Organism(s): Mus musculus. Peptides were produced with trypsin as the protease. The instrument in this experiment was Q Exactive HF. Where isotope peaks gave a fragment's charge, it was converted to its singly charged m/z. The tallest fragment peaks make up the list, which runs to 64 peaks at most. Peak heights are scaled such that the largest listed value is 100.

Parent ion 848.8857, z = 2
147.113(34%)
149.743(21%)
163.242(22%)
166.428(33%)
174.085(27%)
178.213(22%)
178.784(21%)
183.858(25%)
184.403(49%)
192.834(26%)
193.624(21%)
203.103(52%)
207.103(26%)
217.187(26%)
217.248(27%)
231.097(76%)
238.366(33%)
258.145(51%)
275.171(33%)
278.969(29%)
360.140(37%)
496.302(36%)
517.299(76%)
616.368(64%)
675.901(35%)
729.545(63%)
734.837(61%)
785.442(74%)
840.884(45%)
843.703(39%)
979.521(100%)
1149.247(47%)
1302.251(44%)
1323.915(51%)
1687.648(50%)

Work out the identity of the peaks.
147.113 = y1; 203.103 = a2; 231.097 = b2; 258.145 = y2-17; 275.171 = y2; 360.140 = b3; 517.299 = y4; 616.368 = y5; 979.521 = y8

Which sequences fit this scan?
TEEEDNPEHVEIQK - 99%

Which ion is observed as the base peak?
mz=979.521; ion=y8; description=the last 8 residues (PEHVEIQK), charge 1+

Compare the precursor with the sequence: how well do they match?
Computed m/z 848.8867, giving -1.1 ppm error.

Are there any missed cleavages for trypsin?
Count: 0.

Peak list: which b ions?
b2 and b3.